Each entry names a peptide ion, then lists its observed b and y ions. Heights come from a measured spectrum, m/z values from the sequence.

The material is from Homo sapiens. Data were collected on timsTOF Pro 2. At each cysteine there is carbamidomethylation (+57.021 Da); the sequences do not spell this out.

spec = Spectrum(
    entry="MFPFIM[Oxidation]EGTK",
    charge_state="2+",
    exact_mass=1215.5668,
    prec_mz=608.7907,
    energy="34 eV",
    ms2=[(279.116,437,"b2"),(434.225,465,"y4"),(523.237,135,"b4"),(581.260,392,"y5"),(636.321,614,"b5"),(694.344,999,"y6"),(841.412,347,"y7"),(938.465,475,"y8")]
)

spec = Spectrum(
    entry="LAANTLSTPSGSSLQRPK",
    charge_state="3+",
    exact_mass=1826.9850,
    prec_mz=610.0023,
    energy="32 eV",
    ms2=[(244.166,207,"y2"),(256.166,324,"b3"),(370.208,959,"b4"),(400.267,175,"y3"),(471.256,661,"b5"),(528.325,172,"y4"),(528.793,573,"y10++"),(579.317,496,"y11++"),(584.340,303,"b6"),(622.833,463,"y12++"),(641.409,163,"y5"),(671.372,296,"b7"),(679.375,999,"y13++"),(728.441,198,"y6"),(729.899,338,"y14++"),(786.921,571,"y15++"),(815.473,182,"y7"),(822.439,342,"y16++"),(857.958,303,"y17++"),(872.495,519,"y8"),(959.527,230,"y9"),(1056.580,286,"y10"),(1157.627,112,"y11"),(1244.659,184,"y12")]
)

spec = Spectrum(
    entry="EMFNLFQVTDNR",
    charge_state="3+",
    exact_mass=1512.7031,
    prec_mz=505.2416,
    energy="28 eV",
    ms2=[(261.090,533,"b2"),(289.162,529,"y2"),(404.189,718,"y3"),(505.237,422,"y4"),(522.202,429,"b4"),(604.305,999,"y5"),(635.286,966,"b5"),(732.363,485,"y6"),(879.432,333,"y7")]
)

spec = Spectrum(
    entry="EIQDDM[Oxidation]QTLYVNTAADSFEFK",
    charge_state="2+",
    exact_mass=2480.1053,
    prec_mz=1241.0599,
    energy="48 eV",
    ms2=[(570.292,607,"y4"),(601.246,677,"b5"),(657.324,473,"y5"),(748.282,693,"b6"),(772.351,607,"y6"),(843.388,741,"y7"),(876.340,569,"b7"),(914.425,376,"y8"),(977.388,687,"b8"),(1015.473,306,"y9"),(1090.472,199,"b9"),(1129.516,671,"y10"),(1228.584,999,"y11"),(1253.535,516,"b10"),(1352.604,199,"b11"),(1391.648,435,"y12"),(1605.780,542,"y14")]
)

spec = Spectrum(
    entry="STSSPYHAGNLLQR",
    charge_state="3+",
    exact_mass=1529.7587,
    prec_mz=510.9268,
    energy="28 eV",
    ms2=[(303.178,200,"y2"),(416.262,205,"y3"),(454.757,272,"y8++"),(529.346,173,"y4"),(584.815,403,"y10++"),(628.331,515,"y11++"),(671.847,999,"y12++"),(700.410,295,"y6"),(722.371,468,"y13++"),(771.447,326,"y7"),(908.506,189,"y8"),(1002.428,286,"b10")]
)

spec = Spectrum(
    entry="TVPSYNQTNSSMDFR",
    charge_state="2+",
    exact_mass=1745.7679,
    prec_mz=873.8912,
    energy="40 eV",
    ms2=[(322.187,935,"y2"),(437.214,935,"y3"),(568.255,462,"y4"),(655.287,736,"y5"),(742.319,999,"y6"),(790.373,537,"b7"),(957.409,258,"y8"),(1085.468,494,"y9"),(1199.511,489,"y10")]
)

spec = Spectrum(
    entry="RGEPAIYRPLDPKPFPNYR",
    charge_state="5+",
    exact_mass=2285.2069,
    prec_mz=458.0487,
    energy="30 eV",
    ms2=[(214.130,221,"b2"),(256.135,287,"b5++"),(275.143,524,"y4++"),(343.172,849,"b3"),(397.203,480,"y6++"),(440.225,293,"b4"),(452.225,422,"y3"),(472.259,314,"b8++"),(511.262,419,"b5"),(549.278,672,"y4"),(696.346,422,"y5"),(793.399,999,"y6"),(924.002,337,"y15++"),(1018.547,161,"y8"),(1040.564,206,"b9")]
)

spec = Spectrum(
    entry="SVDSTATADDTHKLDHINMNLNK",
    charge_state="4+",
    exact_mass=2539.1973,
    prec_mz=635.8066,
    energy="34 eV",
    ms2=[(261.156,603,"y2"),(302.135,468,"b3"),(389.167,257,"b4"),(492.258,444,"y8++"),(606.314,432,"y10++"),(619.323,426,"y5"),(670.361,899,"y11++"),(733.366,238,"y6"),(738.891,619,"y12++"),(789.414,281,"y13++"),(846.450,139,"y7"),(846.928,148,"y14++"),(847.884,444,"b16++"),(904.427,290,"b17++"),(904.441,435,"y15++"),(939.960,305,"y16++"),(983.509,133,"y8"),(990.484,999,"y17++"),(1026.002,447,"y18++"),(1026.968,187,"b19++"),(1076.526,444,"y19++"),(1098.536,486,"y9"),(1177.556,513,"y21++"),(1211.620,151,"y10")]
)

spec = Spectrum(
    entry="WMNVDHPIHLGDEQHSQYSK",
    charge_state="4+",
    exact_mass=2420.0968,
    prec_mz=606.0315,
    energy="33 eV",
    ms2=[(318.127,389,"b2"),(375.182,558,"y6++"),(397.208,628,"y3"),(432.170,521,"b3"),(439.212,309,"y7++"),(503.733,628,"y8++"),(525.267,466,"y4"),(589.757,558,"y10++"),(612.299,999,"y5"),(646.299,599,"y11++"),(714.829,419,"y12++"),(749.358,323,"y6"),(771.371,492,"y13++"),(819.897,478,"y14++"),(877.416,132,"y7"),(888.427,573,"y15++"),(945.940,672,"y16++"),(1006.459,378,"y8"),(1052.496,231,"y18++"),(1121.486,353,"y9"),(1178.507,228,"y10"),(1428.650,525,"y12")]
)

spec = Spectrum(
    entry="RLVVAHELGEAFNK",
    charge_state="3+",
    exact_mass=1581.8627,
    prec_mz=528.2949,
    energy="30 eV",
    ms2=[(261.156,267,"y2"),(333.166,452,"y6++"),(338.716,394,"b6++"),(369.261,328,"b3"),(403.238,521,"b7++"),(408.224,534,"y3"),(459.780,999,"b8++"),(468.329,440,"b4"),(479.261,234,"y4"),(488.290,422,"b9++"),(522.759,348,"y9++"),(539.366,959,"b5"),(552.812,854,"b10++"),(558.278,262,"y10++"),(588.330,338,"b11++"),(608.304,226,"y5"),(661.864,537,"b12++"),(665.325,272,"y6"),(676.425,409,"b6"),(713.888,297,"y13++"),(778.409,353,"y7"),(805.468,132,"b7"),(907.452,254,"y8"),(918.552,229,"b8"),(975.573,315,"b9"),(1175.653,119,"b11")]
)